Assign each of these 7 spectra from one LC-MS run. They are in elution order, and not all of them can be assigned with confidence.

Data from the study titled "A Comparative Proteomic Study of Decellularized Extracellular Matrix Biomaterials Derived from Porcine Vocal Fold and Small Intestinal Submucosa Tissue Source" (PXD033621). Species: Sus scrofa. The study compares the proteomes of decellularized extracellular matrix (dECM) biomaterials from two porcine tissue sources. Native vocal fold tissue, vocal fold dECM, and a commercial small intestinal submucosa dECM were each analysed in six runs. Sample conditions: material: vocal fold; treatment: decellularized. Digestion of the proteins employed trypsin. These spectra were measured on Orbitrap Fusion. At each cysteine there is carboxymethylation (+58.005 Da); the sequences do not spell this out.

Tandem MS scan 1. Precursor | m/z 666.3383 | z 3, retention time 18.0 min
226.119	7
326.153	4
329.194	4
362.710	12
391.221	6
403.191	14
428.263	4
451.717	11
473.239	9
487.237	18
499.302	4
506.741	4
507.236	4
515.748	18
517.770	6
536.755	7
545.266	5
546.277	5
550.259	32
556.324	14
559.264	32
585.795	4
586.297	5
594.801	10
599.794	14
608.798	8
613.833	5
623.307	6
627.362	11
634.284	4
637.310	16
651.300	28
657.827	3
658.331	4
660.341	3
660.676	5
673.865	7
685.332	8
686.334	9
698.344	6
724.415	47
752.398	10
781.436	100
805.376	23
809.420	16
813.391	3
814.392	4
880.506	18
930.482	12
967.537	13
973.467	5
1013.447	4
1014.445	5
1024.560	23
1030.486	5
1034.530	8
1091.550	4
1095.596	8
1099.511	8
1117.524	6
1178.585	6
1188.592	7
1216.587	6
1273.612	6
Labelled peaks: 781.436 -> y9; 724.415 -> y8; 559.264 -> b12 2+; 550.259 -> b12-H2O 2+; 651.300 -> b6; 1024.560 -> y12; 805.376 -> b8; 487.237 -> b10 2+; 880.506 -> y10; 515.748 -> b11 2+; 637.310 -> b14 2+; 403.191 -> b8 2+; 556.324 -> y6; 599.794 -> b13-H2O 2+; 967.537 -> y11; 930.482 -> y21 2+; 362.710 -> y8 2+; 627.362 -> y7; 451.717 -> b9 2+; 608.798 -> b13 2+; 1099.511 -> b12-H2O; 1095.596 -> y13; 1188.592 -> a13; 673.865 -> y16 2+; 226.119 -> internal GPA; 1216.587 -> b13; 1273.612 -> b14; 623.307 -> a6; 1117.524 -> b12; 391.221 -> y9 2+; 1030.486 -> b11; 660.676 -> precursor-H2O 3+ isotope; 973.467 -> b10; 428.263 -> y4; 329.194 -> y3; 506.741 -> b11-H2O 2+; 507.236 -> b11-NH3 2+; 326.153 -> b6 2+; 499.302 -> y5; 660.341 -> precursor-H2O 3+
Top candidate: HGNRGEPGPAGSVGPAGAVGPR
Confidence in the match: 0.99
Other contenders: none

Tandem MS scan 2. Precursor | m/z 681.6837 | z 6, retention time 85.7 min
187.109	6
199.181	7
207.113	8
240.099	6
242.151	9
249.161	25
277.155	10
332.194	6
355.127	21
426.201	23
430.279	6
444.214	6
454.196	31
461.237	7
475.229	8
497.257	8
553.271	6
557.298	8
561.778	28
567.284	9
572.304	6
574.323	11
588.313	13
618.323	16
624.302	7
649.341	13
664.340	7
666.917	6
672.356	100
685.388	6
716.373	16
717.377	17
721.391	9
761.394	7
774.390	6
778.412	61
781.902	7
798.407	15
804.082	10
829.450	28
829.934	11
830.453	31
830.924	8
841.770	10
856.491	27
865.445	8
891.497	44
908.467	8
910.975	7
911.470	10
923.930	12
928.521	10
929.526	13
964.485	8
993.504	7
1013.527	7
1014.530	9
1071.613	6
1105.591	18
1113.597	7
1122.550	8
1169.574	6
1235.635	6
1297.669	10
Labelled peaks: 561.778 -> b9 2+; 856.491 -> y8; 618.323 -> b10 2+; 829.934 -> b14-NH3 2+; 841.770 -> y22 3+; 804.082 -> y21 3+; 1122.550 -> b9; 497.257 -> b8 2+; 865.445 -> b7; 781.902 -> b13 2+; 993.504 -> b8; 761.394 -> y20 3+; 1071.613 -> y10; 553.271 -> b9-NH3 2+; 774.390 -> y14 2+; 1235.635 -> b10; 430.279 -> y4
Top candidate: KLHDEEIQELQAQIQEQHVQIDM(ox)DVSKPDLTAALR
Confidence in the match: 0.90
Other contenders: none
Probable second peptide in the scan: ILTATVDNANVVLQIDNAR (3+), giving 475.229 -> y4; 588.313 -> y5; 716.373 -> y6; 928.521 -> y8; 1013.527 -> b10

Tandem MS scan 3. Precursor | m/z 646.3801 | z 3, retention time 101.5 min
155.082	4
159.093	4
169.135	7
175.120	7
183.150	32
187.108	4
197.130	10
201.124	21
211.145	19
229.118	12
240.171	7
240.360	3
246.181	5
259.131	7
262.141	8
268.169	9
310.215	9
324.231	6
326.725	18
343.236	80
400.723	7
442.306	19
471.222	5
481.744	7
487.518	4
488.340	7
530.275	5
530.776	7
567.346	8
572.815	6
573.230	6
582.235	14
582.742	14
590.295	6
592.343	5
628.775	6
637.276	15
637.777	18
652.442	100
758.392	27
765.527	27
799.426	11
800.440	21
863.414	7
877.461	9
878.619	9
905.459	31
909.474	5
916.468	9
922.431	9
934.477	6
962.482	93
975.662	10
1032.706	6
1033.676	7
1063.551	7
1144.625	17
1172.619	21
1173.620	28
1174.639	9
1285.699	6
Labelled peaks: 652.442 -> y6; 962.482 -> b8; 343.236 -> y3; 183.150 -> internal PI-CO; 905.459 -> b7; 1173.620 -> b10 isotope; 765.527 -> y7; 758.392 -> b6; 1172.619 -> b10; 211.145 -> internal PI; 442.306 -> y4; 326.725 -> y6 2+; 1144.625 -> a10; 197.130 -> internal VP; 975.662 -> y9; 877.461 -> a7; 268.169 -> internal GPI; 878.619 -> y8; 310.215 -> internal PIV; 169.135 -> internal VP-CO; 488.340 -> y9 2+; 481.744 -> b8 2+; 1285.699 -> b11; 324.231 -> internal PIL; 246.181 -> y2; 530.275 -> b9 2+; 155.082 -> internal GP
Top candidate: VMREEIFGPILPIVPVK
Confidence in the match: 0.99
Other contenders: none

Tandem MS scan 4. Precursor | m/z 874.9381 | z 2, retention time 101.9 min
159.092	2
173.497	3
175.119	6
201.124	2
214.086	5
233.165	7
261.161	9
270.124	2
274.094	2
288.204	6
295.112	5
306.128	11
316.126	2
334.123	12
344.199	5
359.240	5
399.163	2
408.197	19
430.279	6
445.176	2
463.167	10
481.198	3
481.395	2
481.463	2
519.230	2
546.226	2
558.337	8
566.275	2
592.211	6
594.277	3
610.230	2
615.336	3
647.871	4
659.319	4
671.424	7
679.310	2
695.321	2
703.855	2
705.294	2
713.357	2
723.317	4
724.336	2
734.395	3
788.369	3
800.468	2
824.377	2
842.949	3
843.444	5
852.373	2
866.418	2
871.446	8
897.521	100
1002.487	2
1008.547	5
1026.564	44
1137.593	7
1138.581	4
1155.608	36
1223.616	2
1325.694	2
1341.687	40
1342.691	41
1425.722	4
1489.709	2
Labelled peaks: 897.521 -> y8; 1026.564 -> y9; 1342.691 -> y11 isotope; 1341.687 -> y11; 1155.608 -> y10; 408.197 -> b3; 334.123 -> internal M(ox)W; 306.128 -> internal M(ox)W-CO; 463.167 -> internal M(ox)WE; 261.161 -> b2; 558.337 -> y5; 671.424 -> y6; 233.165 -> a2; 1137.593 -> y10-H2O; 592.211 -> internal M(ox)WEE; 288.204 -> y2; 175.119 -> y1; 430.279 -> y4; 359.240 -> y3; 1008.547 -> y9-H2O; 295.112 -> internal FM(ox); 344.199 -> b3-CH4SO; 1138.581 -> y10-NH3; 723.317 -> b5; 659.319 -> b5-CH4SO; 788.369 -> b6-CH4SO; 594.277 -> b4; 445.176 -> internal WEE; 852.373 -> b6; 800.468 -> y7; 695.321 -> a5; 866.418 -> precursor-NH3 2+; 159.092 -> imm. W
Top candidate: LFM(ox)WEEPEIQAALR
Confidence in the match: 0.99
Other contenders: none

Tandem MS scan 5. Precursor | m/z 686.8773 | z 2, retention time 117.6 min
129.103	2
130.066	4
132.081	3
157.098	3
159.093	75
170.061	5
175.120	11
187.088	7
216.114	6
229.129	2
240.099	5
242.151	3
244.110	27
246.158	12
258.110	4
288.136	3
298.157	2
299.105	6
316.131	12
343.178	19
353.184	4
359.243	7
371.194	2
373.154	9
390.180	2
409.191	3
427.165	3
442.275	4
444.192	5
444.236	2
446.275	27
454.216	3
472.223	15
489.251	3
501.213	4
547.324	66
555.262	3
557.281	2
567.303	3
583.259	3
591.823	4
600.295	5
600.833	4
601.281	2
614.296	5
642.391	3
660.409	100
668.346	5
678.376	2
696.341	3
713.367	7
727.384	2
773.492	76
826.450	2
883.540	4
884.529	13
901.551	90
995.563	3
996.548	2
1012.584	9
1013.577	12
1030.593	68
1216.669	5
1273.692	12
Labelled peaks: 660.409 -> y6; 901.551 -> y8; 773.492 -> y7; 159.093 -> imm. W; 1030.593 -> y9; 547.324 -> y5; 446.275 -> y4; 244.110 -> internal GW; 343.178 -> b3; 472.223 -> b4; 884.529 -> y8-NH3; 316.131 -> internal WE; 1273.692 -> y11; 1013.577 -> y9-NH3; 246.158 -> y2; 175.120 -> y1; 1012.584 -> y9-H2O; 373.154 -> internal GWE; 359.243 -> y3; 713.367 -> b6; 216.114 -> internal GW-CO; 444.192 -> internal WEQ; 240.099 -> internal EQ-H2O; 1216.669 -> y10; 258.110 -> internal EQ; 883.540 -> y8-H2O; 353.184 -> internal EQL-H2O; 442.275 -> y8-H2O 2+; 501.213 -> internal GWEQ; 696.341 -> b6-NH3; 288.136 -> internal WE-CO; 642.391 -> y6-H2O; 157.098 -> b2; 583.259 -> b5-NH3; 454.216 -> b4-H2O; 242.151 -> internal QL; 129.103 -> a2; 826.450 -> b7; 229.129 -> y2-NH3; 371.194 -> internal EQL; 678.376 -> precursor-NH3 2+
Top candidate: VGWEQLLTSIAR
Confidence in the match: 0.90
Other contenders: none

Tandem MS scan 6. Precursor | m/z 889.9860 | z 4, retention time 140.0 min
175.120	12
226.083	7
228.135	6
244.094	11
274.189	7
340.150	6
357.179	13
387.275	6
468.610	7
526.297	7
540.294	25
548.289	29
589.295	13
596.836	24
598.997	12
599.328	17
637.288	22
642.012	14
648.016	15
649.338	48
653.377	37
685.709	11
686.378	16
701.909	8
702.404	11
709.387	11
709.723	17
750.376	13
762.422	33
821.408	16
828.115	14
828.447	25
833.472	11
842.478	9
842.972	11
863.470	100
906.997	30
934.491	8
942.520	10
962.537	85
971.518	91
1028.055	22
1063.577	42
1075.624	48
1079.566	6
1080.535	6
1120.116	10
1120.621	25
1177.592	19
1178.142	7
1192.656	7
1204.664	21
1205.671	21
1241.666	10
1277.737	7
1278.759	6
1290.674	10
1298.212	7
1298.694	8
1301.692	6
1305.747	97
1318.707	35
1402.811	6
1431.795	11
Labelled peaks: 863.470 -> y7; 1305.747 -> b11; 971.518 -> b17 2+; 962.537 -> y8; 1075.624 -> y9; 649.338 -> y5; 1063.577 -> b19 2+; 653.377 -> b11 2+; 1318.707 -> y11; 762.422 -> y6; 906.997 -> b16 2+; 548.289 -> y4; 540.294 -> b9 2+; 828.447 -> b22 3+ isotope; 1120.621 -> b20 2+ isotope; 596.836 -> b10 2+; 637.288 -> internal PPPSEE; 1028.055 -> b18 2+; 1205.671 -> y10 isotope; 1204.664 -> y10; 709.723 -> b19 3+ isotope; 648.016 -> b17 3+; 828.115 -> b22 3+; 357.179 -> internal LNE; 175.120 -> y1; 1431.795 -> y12; 709.387 -> b19 3+; 685.709 -> b18 3+; 842.972 -> b15 2+ isotope; 244.094 -> internal NE; 833.472 -> b15-H2O 2+; 942.520 -> b8; 1241.666 -> b22 2+; 1120.116 -> b20 2+; 842.478 -> b15 2+; 701.909 -> b12 2+; 274.189 -> y2; 1192.656 -> b10; 226.083 -> internal NE-H2O; 1298.212 -> b23 2+; 1301.692 -> y11-NH3; 1402.811 -> b12; 387.275 -> y3; 228.135 -> internal QV; 1079.566 -> b9
Top candidate: VNTFRPQVHLLPPPSEELALNELVTLTCLVR
Confidence in the match: 0.99
Other contenders: none

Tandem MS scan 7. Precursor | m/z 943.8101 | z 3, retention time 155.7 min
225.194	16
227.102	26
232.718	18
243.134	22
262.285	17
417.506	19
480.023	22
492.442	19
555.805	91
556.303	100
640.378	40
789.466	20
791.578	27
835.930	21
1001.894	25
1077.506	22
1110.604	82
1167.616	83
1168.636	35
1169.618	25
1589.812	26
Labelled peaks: 556.303 -> y10 2+ isotope; 555.805 -> y10 2+; 1167.616 -> y11; 1110.604 -> y10; 640.378 -> y6; 227.102 -> internal PE; 1077.506 -> b9; 243.134 -> internal IE
Top candidate: TDTLQIEEFLEETLGPPEFPSLAPR
Confidence in the match: 0.60
Other contenders: none